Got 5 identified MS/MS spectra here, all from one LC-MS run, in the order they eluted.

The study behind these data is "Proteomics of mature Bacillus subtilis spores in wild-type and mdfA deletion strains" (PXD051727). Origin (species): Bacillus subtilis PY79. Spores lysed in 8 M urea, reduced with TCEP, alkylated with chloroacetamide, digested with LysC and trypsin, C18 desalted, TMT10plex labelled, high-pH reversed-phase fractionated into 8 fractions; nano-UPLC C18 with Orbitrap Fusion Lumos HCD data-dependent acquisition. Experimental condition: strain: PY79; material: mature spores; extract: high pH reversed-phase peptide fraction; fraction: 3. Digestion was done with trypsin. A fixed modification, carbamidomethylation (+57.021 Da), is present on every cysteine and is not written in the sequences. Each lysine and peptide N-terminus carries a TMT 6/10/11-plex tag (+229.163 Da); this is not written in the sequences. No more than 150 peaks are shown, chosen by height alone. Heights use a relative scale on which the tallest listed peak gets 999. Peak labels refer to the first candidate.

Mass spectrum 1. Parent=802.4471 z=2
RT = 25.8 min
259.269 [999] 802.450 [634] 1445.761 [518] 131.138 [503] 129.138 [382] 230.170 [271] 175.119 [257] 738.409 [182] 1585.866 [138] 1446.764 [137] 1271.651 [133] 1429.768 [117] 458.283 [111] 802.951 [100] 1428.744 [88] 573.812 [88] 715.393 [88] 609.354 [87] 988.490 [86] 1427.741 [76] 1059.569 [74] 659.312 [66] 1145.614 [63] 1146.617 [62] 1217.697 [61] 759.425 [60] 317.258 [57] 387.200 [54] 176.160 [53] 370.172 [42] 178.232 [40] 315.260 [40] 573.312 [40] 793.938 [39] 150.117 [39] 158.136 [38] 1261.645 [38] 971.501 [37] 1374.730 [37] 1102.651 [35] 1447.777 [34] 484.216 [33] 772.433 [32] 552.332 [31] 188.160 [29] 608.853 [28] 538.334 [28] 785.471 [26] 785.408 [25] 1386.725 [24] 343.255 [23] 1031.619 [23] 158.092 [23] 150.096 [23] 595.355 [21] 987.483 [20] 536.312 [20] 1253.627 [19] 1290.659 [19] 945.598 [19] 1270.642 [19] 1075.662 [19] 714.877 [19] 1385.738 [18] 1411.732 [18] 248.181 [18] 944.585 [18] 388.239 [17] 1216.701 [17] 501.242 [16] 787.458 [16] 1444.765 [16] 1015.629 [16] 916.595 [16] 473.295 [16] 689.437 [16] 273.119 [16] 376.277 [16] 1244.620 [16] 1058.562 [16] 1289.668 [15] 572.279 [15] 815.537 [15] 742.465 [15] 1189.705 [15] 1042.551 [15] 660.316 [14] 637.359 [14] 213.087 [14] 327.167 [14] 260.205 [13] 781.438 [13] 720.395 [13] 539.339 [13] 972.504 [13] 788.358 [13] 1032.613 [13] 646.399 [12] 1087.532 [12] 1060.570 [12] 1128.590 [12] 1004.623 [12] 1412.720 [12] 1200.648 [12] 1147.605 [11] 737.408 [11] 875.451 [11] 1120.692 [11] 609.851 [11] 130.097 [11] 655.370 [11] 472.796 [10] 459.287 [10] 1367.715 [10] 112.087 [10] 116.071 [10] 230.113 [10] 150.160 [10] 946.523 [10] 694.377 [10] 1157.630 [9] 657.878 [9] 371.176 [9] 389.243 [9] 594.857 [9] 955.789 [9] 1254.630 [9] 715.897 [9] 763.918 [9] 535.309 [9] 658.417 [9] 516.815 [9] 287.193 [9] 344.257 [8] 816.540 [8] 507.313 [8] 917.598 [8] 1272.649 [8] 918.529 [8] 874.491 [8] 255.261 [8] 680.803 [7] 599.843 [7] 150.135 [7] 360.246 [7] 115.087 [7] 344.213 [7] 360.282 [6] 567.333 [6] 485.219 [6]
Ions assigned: 175.119 = y1, 387.200 = y3, 501.242 = y4, 572.279 = y5, 659.312 = y6, 788.358 = y7, 1145.614 = y8, 573.312 = y8++, 343.255 = b1, 458.283 = b2, 815.537 = b3, 944.585 = b4, 1031.619 = b5, 1102.651 = b6, 1216.701 = b7, 608.853 = b7++, 158.092 = y1-NH3, 273.119 = y2-NH3, 370.172 = y3-NH3, 484.216 = y4-NH3, 1128.590 = y8-NH3, 507.313 = b5-H2O++, 599.843 = b7-H2O++, 315.260 = a1, 916.595 = a4, 112.087 = immonium R-NH3, 230.170 = tag ion, 129.138 = reporter ion, 131.138 = reporter ion, 344.257 = b1 iso1, 371.176 = y3-NH3 iso1, 459.287 = b2 iso1, 485.219 = y4-NH3 iso1, 573.812 = y8++ iso1, 609.354 = b7++ iso1, 609.851 = b7++ iso2, 660.316 = y6 iso1, 816.540 = b3 iso1, 917.598 = a4 iso1, 1032.613 = b5 iso1, 1146.617 = y8 iso1, 1217.697 = b7 iso1
Sequence: IDKESANPDR via the M+1 peak, probability 0.99

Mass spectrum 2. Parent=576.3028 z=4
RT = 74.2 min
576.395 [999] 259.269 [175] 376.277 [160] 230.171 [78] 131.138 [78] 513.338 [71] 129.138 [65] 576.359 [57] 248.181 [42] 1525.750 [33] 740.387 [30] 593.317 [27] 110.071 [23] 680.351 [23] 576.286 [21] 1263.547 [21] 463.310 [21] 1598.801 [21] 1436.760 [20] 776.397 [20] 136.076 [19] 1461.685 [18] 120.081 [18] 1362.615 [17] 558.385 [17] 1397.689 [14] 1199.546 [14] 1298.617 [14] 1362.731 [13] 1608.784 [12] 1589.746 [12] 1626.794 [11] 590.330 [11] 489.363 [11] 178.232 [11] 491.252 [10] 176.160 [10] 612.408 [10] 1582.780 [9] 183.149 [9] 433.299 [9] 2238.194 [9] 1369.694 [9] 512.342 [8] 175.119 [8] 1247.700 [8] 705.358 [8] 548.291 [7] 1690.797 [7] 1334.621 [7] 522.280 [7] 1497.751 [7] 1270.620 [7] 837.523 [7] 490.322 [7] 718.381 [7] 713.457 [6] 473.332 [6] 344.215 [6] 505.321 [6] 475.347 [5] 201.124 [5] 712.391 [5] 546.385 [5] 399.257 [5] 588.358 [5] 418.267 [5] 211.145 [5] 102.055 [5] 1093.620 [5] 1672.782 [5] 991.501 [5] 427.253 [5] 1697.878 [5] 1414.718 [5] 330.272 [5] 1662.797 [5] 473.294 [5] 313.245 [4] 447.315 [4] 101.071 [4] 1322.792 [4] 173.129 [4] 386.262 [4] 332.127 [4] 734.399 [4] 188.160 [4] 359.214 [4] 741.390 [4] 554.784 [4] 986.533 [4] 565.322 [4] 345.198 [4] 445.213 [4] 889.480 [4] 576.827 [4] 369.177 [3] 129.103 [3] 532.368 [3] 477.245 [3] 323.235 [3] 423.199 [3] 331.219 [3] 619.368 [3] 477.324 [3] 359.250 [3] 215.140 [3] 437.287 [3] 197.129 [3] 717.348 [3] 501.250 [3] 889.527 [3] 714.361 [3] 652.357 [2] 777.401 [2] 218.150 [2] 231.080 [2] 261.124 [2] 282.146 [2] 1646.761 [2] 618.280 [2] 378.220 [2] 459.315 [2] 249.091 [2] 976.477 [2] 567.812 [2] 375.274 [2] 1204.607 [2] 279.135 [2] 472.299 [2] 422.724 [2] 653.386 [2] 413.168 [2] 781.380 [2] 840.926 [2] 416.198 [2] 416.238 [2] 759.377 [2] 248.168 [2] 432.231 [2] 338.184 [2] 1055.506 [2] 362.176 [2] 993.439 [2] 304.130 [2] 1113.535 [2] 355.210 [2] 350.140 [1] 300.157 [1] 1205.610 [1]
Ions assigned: 376.277 = y1, 513.338 = y2, 612.408 = y3, 713.457 = y4, 1247.700 = y9, 1362.731 = y10, 331.219 = b1, 565.322 = b3, 680.351 = b4, 1055.506 = b7, 1263.547 = b9, 1362.615 = b10, 1461.685 = b11, 1589.746 = b12, 1690.797 = b13, 359.250 = y1-NH3, 991.501 = b7-CH4SO, 1199.546 = b9-CH4SO, 1298.617 = b10-CH4SO, 1397.689 = b11-CH4SO, 1525.750 = b12-CH4SO, 1626.794 = b13-CH4SO, 1672.782 = b13-H2O, 652.357 = a4, 1334.621 = a10, 1662.797 = a13, 332.127 = internal-SFD-H2O, 338.184 = internal-TVH, 350.140 = internal-SFD, 101.071 = immonium Q, 110.071 = immonium H, 120.081 = immonium F, 230.171 = tag ion, 129.138 = reporter ion, 131.138 = reporter ion
Sequence: TSFDM(ox)IDGEVVQTVHK plus a sodium ion in place of a proton (+21.982 Da), site not determined, probability 0.90

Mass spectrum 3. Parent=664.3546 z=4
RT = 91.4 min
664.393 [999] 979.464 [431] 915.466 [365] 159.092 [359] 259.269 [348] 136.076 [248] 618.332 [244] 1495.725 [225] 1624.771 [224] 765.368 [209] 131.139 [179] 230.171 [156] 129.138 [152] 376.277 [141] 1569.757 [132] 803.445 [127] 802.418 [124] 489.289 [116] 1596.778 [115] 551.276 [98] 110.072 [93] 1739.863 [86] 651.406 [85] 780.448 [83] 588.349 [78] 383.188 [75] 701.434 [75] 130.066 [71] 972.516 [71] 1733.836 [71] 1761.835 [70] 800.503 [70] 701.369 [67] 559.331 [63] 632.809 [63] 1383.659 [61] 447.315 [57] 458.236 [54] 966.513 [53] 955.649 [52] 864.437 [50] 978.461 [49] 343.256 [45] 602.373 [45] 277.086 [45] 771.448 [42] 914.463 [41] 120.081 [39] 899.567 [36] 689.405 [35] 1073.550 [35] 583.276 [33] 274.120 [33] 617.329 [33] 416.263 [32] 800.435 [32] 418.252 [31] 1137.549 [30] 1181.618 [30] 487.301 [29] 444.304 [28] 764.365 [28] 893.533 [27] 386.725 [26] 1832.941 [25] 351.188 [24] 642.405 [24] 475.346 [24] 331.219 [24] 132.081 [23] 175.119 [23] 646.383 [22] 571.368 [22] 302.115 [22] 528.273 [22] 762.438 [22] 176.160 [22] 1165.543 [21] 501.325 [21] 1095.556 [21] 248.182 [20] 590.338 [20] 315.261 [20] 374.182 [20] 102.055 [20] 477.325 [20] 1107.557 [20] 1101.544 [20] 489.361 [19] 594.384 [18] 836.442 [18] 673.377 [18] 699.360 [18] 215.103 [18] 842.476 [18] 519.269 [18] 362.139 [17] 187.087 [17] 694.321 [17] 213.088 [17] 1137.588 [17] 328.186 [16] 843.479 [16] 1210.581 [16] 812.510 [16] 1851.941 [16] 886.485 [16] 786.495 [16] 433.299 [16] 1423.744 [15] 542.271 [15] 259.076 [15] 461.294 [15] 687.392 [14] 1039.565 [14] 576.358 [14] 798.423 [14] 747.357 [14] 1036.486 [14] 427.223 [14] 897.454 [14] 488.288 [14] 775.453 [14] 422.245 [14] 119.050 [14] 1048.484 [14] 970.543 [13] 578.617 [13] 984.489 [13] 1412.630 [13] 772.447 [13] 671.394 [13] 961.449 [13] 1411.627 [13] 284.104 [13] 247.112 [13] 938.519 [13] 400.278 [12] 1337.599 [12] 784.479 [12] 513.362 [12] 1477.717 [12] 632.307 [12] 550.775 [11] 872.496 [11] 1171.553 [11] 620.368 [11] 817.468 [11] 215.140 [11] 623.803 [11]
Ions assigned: 175.119 = y1, 416.263 = y4, 487.301 = y5, 588.349 = y6, 701.434 = y7, 800.503 = y8, 899.567 = y9, 343.256 = b1, 444.304 = b2, 501.325 = b3, 602.373 = b4, 689.405 = b5, 803.445 = b6, 966.513 = b7, 1095.556 = b8, 1210.581 = b9, 1832.941 = y18-H2O, 671.394 = b5-H2O, 315.261 = a1, 775.453 = a6, 938.519 = a7, 102.055 = immonium E, 136.076 = immonium Y, 230.171 = tag ion, 129.138 = reporter ion, 131.139 = reporter ion
Sequence: ITGTSNYEDTAGSDIVVITAGIAR via the M+1 peak, probability 0.99

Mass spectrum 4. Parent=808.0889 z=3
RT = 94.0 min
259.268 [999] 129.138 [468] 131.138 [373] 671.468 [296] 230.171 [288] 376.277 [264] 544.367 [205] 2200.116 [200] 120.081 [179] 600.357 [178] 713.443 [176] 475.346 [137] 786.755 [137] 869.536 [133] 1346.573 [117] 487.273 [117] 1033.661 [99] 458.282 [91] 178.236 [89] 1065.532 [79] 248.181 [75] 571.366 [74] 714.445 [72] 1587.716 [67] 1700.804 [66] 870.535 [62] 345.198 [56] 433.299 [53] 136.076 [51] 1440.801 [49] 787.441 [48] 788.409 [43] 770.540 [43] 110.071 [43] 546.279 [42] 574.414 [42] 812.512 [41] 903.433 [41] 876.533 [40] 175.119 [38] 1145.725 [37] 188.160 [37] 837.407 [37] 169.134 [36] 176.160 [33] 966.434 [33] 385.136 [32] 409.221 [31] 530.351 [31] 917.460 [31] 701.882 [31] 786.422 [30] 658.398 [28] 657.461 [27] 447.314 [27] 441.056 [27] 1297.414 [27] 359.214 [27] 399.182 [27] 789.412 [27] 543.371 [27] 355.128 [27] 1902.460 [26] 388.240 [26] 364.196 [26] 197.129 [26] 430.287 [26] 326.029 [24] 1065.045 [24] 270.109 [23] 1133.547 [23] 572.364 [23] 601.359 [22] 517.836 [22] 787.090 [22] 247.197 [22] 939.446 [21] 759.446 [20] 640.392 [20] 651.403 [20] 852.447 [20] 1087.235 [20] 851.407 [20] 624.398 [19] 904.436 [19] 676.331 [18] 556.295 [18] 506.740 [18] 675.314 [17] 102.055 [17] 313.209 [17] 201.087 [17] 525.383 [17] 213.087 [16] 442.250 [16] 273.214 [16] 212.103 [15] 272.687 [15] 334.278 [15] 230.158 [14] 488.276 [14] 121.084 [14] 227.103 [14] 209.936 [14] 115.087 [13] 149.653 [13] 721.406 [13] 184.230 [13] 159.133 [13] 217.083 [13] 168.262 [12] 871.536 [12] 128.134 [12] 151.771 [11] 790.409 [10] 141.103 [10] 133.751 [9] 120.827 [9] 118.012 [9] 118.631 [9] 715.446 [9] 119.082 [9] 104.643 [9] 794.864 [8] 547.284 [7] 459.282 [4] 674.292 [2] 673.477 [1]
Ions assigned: 175.119 = y1, 409.221 = y3, 546.279 = y4, 788.409 = y6, 903.433 = y7, 359.214 = b1, 487.273 = b2, 600.357 = b3, 713.443 = b4, 812.512 = b5, 869.536 = b6, 102.055 = immonium E, 110.071 = immonium H, 120.081 = immonium F, 136.076 = immonium Y, 230.171 = tag ion, 128.134 = reporter ion, 129.138 = reporter ion, 131.138 = reporter ion, 121.084 = immonium F iso1, 488.276 = b2 iso1, 547.284 = y4 iso1, 601.359 = b3 iso1, 714.445 = b4 iso1, 715.446 = b4 iso2, 789.412 = y6 iso1, 790.409 = y6 iso2, 870.535 = b6 iso1, 871.536 = b6 iso2, 904.436 = y7 iso1
Sequence: EQILVGFAAETQDIEHYAR via the M+3 peak, probability 0.98

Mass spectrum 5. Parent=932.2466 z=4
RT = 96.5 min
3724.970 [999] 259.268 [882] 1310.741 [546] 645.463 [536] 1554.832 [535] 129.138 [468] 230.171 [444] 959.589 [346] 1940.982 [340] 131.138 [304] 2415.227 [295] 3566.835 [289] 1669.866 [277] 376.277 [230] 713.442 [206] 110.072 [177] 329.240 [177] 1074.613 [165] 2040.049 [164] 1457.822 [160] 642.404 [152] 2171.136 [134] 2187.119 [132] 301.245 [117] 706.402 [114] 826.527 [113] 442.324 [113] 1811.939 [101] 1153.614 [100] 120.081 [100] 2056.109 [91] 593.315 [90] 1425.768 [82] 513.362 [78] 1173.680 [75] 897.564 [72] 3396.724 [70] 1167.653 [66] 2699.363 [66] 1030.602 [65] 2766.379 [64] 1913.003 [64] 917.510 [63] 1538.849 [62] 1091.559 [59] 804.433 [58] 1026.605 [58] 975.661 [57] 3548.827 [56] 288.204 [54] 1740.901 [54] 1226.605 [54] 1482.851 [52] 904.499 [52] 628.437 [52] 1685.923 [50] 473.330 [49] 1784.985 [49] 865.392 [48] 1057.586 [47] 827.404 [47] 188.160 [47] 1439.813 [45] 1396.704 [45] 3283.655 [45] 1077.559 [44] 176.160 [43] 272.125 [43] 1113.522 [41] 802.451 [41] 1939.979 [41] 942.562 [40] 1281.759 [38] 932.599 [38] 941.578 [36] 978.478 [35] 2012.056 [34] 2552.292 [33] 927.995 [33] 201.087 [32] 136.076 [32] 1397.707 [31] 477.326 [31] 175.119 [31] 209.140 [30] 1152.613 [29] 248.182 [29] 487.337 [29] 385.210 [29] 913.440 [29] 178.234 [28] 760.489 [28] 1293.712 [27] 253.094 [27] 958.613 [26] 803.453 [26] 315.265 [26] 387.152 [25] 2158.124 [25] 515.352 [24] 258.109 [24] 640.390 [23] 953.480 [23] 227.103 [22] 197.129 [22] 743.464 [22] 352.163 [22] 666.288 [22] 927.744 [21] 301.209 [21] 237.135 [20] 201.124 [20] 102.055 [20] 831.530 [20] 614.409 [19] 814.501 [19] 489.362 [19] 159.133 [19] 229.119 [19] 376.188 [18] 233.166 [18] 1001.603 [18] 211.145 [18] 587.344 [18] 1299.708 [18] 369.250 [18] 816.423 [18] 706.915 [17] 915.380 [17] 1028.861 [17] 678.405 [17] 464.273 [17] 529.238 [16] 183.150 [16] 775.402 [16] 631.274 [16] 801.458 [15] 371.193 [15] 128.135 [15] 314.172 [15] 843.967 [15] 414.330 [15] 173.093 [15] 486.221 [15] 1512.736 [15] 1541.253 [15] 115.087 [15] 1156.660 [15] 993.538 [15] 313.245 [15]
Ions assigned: 376.277 = y1, 645.463 = y3, 760.489 = y4, 831.530 = y5, 959.589 = y6, 1074.613 = y7, 1173.680 = y8, 587.344 = y8++, 1425.768 = y10, 1538.849 = y11, 1685.923 = y12, 1784.985 = y13, 2056.109 = y16, 2171.136 = y17, 2699.363 = y22, 3283.655 = y28, 3396.724 = y29, 329.240 = b1, 442.324 = b2, 513.362 = b3, 642.404 = b4, 713.442 = b5, 826.527 = b6, 897.564 = b7, 1026.605 = b8, 1439.813 = b12, 1554.832 = b13, 1669.866 = b14, 1740.901 = b15, 1811.939 = b16, 1940.982 = b17, 2040.049 = b18, 2187.119 = b19, 2415.227 = b21, 2552.292 = b22, 2766.379 = b24, 515.352 = y2-NH3, 628.437 = y3-NH3, 743.464 = y4-NH3, 814.501 = y5-NH3, 941.578 = y6-H2O, 942.562 = y6-NH3, 1057.586 = y7-NH3, 1156.660 = y8-NH3, 1293.712 = y9-NH3, 1077.559 = y17-NH3++, 301.245 = a1, 414.330 = a2, 614.409 = a4, 2012.056 = a18, 927.744 = precursor-NH3++++, 3724.970 = precursor, 173.093 = internal-AE-CO, 201.087 = internal-AE, 201.124 = internal-EV-CO, 209.140 = internal-HV-CO, 229.119 = internal-EV, 237.135 = internal-HV, 253.094 = internal-DH, 258.109 = internal-AEG, 272.125 = internal-AEA, 314.172 = internal-LAE, 352.163 = internal-DHV, 371.193 = internal-IAEG, 376.188 = internal-EVF, 385.210 = internal-LAEA, 387.152 = internal-DAAE, 102.055 = immonium E, 110.072 = immonium H, 120.081 = immonium F, 230.171 = tag ion, 128.135 = reporter ion, 129.138 = reporter ion, 131.138 = reporter ion, 927.995 = precursor-NH3++++ iso1
Sequence: VLAEAIAEGAREN(deam)DAAEVFIDHVDQADIRK via the M+1 peak, probability 0.90